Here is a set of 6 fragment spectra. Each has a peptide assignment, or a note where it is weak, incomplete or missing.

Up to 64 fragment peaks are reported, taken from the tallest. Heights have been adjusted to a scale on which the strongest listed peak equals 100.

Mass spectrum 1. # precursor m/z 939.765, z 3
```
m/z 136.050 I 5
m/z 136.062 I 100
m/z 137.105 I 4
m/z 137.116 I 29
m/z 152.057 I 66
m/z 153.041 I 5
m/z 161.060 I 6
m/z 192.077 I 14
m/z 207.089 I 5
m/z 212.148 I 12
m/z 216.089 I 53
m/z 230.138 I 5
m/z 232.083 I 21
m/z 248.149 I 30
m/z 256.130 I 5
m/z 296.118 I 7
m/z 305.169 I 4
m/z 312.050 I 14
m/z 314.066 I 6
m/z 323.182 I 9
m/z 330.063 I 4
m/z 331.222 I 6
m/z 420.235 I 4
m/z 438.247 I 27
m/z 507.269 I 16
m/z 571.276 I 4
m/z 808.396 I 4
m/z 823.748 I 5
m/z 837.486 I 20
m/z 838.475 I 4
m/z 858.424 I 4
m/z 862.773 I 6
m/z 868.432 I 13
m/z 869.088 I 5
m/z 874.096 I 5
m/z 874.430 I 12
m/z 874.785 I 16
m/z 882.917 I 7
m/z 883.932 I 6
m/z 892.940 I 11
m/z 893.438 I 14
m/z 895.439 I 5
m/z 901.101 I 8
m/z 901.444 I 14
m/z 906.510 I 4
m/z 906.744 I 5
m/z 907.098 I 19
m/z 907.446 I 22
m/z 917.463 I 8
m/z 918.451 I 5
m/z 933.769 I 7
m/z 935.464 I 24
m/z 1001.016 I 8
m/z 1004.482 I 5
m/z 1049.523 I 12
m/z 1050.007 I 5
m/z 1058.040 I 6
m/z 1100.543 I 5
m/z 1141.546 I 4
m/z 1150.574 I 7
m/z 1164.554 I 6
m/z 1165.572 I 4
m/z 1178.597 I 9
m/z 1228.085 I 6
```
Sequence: not identified

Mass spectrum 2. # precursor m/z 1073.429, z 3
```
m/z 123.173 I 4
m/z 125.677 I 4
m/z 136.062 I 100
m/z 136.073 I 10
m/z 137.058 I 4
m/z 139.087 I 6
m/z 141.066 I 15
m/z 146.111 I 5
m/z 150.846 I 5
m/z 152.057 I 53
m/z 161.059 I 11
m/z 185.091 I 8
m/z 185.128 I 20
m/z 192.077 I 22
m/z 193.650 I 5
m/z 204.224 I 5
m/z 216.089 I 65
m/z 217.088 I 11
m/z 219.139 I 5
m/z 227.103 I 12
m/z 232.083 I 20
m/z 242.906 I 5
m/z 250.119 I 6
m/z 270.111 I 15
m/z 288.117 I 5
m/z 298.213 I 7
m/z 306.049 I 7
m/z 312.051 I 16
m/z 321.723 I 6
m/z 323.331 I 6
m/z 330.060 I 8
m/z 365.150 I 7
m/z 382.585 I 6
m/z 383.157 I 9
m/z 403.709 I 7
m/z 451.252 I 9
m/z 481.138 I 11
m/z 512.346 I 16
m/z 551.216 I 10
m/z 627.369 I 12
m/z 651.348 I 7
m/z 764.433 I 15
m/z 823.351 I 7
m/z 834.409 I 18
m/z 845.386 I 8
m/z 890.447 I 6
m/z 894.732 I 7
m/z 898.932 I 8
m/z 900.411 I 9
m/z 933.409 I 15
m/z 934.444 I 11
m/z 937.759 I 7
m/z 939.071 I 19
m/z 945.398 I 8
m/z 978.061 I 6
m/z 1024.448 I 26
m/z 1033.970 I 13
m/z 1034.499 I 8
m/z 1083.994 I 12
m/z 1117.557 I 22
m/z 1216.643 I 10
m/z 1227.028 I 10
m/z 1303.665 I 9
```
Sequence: GTEPS(ph)TDGETS(ph)EAESNYSVSEHHDTILR(+10) (prob. 35%); or GTEPST(ph)DGETS(ph)EAESNYSVSEHHDTILR(+10) (prob. 20%); or GTEPS(ph)TDGET(ph)SEAESNYSVSEHHDTILR(+10) (prob. 15%); or GT(ph)EPSTDGETS(ph)EAESNYSVSEHHDTILR(+10) (prob. 10%)
Matched peaks for the first candidate:
136.073,Y immonium
141.066,b2-H2O
185.128,y1
270.111,b3-H2O
288.117,b3
298.213,y2
365.150,internal-SNY
451.252,y7++
481.138,internal-PS(ph)TD
512.346,y4
627.369,y5
764.433,y6
834.409,y14++
898.932,y15++
934.444,y16++
1083.994,y19-H3PO4++
1117.557,y9
1216.643,y10
1303.665,y11

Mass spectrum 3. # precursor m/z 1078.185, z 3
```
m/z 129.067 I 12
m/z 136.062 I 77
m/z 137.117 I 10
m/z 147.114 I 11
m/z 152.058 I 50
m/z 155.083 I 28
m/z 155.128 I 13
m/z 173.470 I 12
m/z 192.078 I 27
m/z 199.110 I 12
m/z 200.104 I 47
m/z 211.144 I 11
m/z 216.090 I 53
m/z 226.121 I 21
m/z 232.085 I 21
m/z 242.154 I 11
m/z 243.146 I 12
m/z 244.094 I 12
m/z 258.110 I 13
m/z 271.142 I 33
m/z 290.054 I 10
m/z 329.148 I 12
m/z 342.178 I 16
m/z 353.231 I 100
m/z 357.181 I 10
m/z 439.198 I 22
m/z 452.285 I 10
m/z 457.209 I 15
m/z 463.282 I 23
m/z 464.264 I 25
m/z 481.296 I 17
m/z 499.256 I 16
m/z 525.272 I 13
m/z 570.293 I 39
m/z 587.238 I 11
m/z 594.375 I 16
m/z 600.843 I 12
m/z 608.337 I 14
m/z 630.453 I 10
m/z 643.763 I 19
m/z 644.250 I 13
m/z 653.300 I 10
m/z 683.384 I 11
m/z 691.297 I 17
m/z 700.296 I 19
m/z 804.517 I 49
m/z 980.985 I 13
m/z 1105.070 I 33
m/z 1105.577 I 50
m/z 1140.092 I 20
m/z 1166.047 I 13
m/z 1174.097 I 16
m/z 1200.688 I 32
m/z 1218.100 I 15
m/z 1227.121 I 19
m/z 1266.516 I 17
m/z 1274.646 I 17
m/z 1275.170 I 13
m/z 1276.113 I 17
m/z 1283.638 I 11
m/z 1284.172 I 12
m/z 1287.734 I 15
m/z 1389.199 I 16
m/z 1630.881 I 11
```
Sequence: GAAAADLLSSS(ph)PESQHGGTQSPGGGQPLLQPTK(+8) (prob. 55%); or GAAAADLLS(ph)SSPESQHGGTQSPGGGQPLLQPTK(+8) (prob. 20%); or GAAAADLLSS(ph)SPESQHGGTQSPGGGQPLLQPTK(+8) (prob. 20%)
Matched peaks for the first candidate:
129.067,b2
137.117,y1-H2O
155.083,internal-PG
155.128,y1
199.110,internal-PT
200.104,b3
211.144,internal-PL
226.121,internal-QP
242.154,internal-LQ
243.146,a4
258.110,internal-AAD
271.142,b4
329.148,internal-AAAD
342.178,b5
353.231,y3
439.198,b6-H2O
452.285,internal-QPLL
457.209,b6
463.282,y4-H2O
464.264,y4-NH3
481.296,y4
570.293,b7
594.375,y5
600.843,y12++
683.384,b8
804.517,y7
1105.070,y22++
1105.577,y22++ isotope
1166.047,b26-H3PO4++
1200.688,y12
1287.734,y13
1630.881,y17

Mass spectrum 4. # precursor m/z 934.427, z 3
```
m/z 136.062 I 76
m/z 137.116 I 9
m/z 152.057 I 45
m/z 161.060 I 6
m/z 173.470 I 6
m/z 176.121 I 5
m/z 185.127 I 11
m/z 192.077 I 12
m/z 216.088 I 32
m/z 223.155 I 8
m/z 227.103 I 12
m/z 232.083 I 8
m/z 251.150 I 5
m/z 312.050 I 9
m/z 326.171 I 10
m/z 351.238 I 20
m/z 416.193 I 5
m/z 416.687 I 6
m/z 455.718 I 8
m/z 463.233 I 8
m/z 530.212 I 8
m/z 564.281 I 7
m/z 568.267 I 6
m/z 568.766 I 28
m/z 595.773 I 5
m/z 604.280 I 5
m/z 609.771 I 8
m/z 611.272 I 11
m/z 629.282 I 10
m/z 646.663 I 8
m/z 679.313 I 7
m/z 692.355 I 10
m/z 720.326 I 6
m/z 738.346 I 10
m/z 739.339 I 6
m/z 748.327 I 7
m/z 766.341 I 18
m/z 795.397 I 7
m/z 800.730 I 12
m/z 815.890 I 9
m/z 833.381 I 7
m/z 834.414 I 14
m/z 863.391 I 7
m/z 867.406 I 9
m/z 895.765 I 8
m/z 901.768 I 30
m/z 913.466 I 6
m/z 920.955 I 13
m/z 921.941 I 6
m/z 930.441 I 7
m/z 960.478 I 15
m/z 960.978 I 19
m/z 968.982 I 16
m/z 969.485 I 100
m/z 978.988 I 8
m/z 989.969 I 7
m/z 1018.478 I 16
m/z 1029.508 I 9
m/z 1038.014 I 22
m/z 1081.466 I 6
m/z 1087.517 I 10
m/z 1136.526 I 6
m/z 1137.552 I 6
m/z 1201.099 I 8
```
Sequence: no peptide assigned

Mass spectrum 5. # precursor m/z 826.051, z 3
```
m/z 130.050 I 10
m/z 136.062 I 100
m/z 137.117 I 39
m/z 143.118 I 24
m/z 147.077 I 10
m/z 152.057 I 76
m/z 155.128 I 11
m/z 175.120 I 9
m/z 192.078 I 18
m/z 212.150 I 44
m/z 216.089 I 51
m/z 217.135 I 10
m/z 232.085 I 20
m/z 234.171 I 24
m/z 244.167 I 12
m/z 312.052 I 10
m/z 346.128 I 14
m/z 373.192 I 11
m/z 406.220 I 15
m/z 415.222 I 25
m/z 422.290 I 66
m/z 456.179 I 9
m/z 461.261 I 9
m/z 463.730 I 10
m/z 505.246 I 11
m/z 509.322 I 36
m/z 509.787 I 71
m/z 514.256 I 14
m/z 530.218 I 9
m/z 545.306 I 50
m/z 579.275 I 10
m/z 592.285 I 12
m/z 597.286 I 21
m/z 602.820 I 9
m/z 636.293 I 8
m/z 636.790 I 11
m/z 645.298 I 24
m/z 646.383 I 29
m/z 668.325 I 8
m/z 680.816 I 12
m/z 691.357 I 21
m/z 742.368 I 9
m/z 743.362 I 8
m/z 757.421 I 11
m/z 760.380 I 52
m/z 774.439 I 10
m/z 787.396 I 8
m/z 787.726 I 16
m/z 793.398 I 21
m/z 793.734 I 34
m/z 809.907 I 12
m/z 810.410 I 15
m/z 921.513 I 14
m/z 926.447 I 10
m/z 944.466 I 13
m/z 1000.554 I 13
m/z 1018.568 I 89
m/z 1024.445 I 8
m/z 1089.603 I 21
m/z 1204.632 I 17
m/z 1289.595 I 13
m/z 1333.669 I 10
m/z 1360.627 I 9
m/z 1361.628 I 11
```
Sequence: K(+8)PGDGEVS(ph)PSTEDAPFQHSPLGK(+8) (prob. 98%)
Modified residues: a heavy SILAC label on K1, phosphorylation on S8 and a heavy SILAC label on K23; Residues whose order the peaks leave open: K1-P2, G3-D4, G5-E6, P9-T11, P20-L21
Matched peaks:
137.117,y1-H2O
155.128,y1
212.150,y2
234.171,b2
346.128,internal-TED
373.192,internal-PFQ
406.220,b4
422.290,y4
456.179,internal-PGDGE
461.261,y8++
509.322,y5
509.787,y9++
530.218,internal-PSTED
545.306,y10++
592.285,b6
597.286,internal-PFQHS
602.820,y11++
645.298,b13-H3PO4++
646.383,y6
680.816,b14-H3PO4++
691.357,b7
757.421,y7-NH3
760.380,b8-H3PO4
774.439,y7
793.398,p-H3PO4+++
793.734,p-H3PO4+++ isotope
809.907,y15++
810.410,y15++ isotope
921.513,y8
944.466,b10-H3PO4
1000.554,y9-H2O
1018.568,y9
1024.445,b10-H2O
1089.603,y10
1204.632,y11
1289.595,b13-H3PO4
1333.669,y12
1360.627,b14-H3PO4
1361.628,b14-H3PO4 isotope

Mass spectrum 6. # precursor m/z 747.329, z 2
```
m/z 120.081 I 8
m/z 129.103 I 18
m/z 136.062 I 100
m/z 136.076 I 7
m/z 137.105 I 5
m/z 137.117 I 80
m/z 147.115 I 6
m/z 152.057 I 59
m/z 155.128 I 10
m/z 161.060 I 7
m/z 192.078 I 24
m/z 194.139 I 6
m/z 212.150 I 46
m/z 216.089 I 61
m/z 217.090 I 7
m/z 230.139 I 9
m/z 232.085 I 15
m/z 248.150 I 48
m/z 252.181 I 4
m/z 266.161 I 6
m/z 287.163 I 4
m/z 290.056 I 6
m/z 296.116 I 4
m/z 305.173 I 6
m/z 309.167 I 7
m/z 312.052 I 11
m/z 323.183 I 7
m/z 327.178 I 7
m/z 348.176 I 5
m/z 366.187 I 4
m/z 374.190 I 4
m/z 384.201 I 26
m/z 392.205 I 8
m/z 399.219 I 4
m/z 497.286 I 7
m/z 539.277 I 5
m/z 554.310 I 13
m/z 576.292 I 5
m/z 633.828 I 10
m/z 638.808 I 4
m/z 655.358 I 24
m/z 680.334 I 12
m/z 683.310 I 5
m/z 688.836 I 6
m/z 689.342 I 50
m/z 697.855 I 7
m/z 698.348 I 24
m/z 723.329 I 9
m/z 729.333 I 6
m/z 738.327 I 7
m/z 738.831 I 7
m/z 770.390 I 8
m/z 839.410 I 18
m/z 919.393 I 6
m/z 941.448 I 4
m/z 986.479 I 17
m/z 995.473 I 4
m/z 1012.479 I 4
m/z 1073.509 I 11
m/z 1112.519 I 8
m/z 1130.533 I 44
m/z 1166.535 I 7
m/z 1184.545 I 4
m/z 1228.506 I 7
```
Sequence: EK(+8)GSFS(ph)DTGLGDGK(+8) (prob. 95%)
Modified residues: a heavy SILAC label on K2, phosphorylation on S6 and a heavy SILAC label on K14; Residues whose order the peaks leave open: E1-K2, S4-S6
Matched peaks:
120.081,F immonium
137.117,y1-H2O
155.128,y1
194.139,y2-H2O
212.150,y2
248.150,b2-H2O
266.161,b2
305.173,b3-H2O
309.167,y3-H2O
323.183,b3
327.178,y3
366.187,y4-H2O
384.201,y4
392.205,b4-H2O
497.286,y5
539.277,b5-H2O
554.310,y6
633.828,y13-H3PO4++
655.358,y7
698.348,p-H3PO4++
738.327,p-H2O++
738.831,p-NH3++
770.390,y8
839.410,y9-H3PO4
986.479,y10-H3PO4
1012.479,b10-H3PO4
1073.509,y11-H3PO4
1130.533,y12-H3PO4
1184.545,b12-H3PO4
1228.506,y12

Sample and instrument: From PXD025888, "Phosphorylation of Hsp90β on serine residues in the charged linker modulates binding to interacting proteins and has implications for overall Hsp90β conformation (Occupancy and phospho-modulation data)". Species: Homo sapiens. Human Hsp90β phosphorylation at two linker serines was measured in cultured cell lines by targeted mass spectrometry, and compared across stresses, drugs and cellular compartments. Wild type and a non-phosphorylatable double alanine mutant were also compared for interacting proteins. The instrument in this experiment was Orbitrap Fusion.